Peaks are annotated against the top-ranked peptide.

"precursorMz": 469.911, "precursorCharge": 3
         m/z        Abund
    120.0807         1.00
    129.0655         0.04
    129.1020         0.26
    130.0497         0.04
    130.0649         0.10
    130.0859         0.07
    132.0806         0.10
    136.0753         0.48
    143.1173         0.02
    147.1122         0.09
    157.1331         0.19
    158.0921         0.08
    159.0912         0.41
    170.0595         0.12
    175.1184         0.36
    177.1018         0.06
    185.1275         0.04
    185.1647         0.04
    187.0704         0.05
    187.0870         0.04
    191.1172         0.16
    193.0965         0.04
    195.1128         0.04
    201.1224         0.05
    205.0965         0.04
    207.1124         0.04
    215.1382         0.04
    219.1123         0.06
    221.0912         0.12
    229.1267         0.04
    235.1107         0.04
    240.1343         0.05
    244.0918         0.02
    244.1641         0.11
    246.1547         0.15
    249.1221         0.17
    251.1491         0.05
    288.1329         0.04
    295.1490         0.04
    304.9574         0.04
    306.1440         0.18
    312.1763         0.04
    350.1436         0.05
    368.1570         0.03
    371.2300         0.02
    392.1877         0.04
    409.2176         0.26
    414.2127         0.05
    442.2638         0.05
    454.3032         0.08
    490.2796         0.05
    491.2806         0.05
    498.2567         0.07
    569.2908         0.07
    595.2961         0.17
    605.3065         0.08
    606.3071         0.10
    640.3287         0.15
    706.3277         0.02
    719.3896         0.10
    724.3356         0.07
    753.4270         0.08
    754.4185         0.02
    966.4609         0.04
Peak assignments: 175.1184 = y1 | 246.1547 = y2 | 409.2176 = y3 | 595.2961 = y4 | 724.3356 = y5 | 966.4609 = y7 | 185.1275 = b2 | 442.2638 = b4 | 158.0921 = y1-NH3 | 229.1267 = y2-NH3 | 392.1877 = y3-NH3 | 706.3277 = y5-H2O | 157.1331 = a2 | 371.2300 = internal-IKE | 136.0753 = imm(Y) | 159.0912 = imm(W)
Best candidate: AIKELEEWYAR
Confidence: secure
Modifications: none
Formula: C65H98N16O19
Share of listed intensity explained: 36%
Backbone bonds with an ion: 7 of 10
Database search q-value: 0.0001
Protein's organism: Mus musculus

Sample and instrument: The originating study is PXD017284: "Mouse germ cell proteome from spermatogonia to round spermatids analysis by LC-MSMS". Material from Mus musculus was analysed. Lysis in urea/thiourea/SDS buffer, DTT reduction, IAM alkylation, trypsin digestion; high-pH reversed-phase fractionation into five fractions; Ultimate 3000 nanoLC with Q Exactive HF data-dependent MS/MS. The sample: material: male germ cells; fraction: fraction 3. Cleaved with trypsin. The instrument in this experiment was Q Exactive HF; ions were fragmented by HCD.